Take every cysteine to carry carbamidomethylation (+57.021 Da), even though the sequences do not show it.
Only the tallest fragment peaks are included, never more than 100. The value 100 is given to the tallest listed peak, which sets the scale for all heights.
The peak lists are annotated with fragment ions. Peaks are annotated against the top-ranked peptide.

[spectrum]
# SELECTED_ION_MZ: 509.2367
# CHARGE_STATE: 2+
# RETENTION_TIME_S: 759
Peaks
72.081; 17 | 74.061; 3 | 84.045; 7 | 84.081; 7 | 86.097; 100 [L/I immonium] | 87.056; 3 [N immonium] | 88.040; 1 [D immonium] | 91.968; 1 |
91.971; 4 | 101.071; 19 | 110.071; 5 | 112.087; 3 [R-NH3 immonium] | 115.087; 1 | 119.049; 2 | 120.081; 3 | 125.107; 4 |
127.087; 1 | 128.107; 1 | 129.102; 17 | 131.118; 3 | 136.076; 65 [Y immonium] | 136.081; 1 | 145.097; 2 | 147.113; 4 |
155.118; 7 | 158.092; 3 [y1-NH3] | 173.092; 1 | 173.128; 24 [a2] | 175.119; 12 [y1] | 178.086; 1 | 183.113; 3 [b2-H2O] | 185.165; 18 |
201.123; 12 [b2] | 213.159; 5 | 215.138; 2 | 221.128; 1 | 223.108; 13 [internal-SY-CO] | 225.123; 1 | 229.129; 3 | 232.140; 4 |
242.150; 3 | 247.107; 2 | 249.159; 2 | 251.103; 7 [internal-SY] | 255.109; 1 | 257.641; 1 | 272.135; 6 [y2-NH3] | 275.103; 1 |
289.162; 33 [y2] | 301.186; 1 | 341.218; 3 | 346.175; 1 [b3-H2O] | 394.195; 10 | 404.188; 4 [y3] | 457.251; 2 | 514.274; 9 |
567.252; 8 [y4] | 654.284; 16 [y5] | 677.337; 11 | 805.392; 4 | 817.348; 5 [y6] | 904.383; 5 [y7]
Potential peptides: {"LSYSYDNR": 0.99}
Formula: C44H64N12O16; Calculated mass: 1016.4563 Da; Precursor mass error: +2.5 ppm

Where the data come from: Protease used: trypsin. Spectra from Q Exactive, fragmentation method HCD.